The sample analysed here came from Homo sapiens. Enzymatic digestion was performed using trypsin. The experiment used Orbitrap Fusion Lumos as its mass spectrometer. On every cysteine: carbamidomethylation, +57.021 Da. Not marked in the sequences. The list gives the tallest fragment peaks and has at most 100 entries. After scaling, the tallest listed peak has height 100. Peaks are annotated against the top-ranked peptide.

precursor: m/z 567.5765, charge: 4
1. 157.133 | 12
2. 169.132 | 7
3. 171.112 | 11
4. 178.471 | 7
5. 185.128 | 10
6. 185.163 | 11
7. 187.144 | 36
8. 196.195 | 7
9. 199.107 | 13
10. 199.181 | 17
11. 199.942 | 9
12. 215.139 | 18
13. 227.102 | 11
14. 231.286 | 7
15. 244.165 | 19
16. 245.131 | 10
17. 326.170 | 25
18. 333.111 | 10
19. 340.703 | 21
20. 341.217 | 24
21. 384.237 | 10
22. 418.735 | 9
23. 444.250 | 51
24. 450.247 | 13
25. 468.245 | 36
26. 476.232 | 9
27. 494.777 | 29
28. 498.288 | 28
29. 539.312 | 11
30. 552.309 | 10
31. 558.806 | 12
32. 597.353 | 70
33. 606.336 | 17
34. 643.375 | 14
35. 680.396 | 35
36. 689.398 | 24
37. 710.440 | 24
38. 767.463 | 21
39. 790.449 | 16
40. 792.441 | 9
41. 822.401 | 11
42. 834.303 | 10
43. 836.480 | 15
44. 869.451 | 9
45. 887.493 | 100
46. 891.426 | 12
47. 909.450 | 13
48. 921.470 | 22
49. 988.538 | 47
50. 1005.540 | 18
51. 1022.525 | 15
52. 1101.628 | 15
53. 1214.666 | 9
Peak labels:
689.40	y6
790.45	y7 +T
887.49	y8 +P
444.25	y8^2
988.54	y9 +T
494.78	y9^2
1101.63	y10 +L
643.38	y12^2 +AL
498.29	b4
597.35	b5 +V
710.44	b6 +L
767.46	b7 +G
384.24	b7^2
836.48	b8-H2O
157.13	int(AL-CO)
171.11	int(LG)
185.13	int(AL)
187.14	int(LT-CO)
199.11	int(TP)
215.14	int(LT)
245.13	int(LM)
ID: RPLMVLGSQALLTPTSADKLR (99%)
PTMs: none | Chemical formula: C99H175N29O29S | Calculated monoisotopic mass: 2266.2831 Da | Precursor mass error: -2.7 ppm | Bonds covered: 10 of 20 | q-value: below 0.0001 | Taxon: Homo sapiens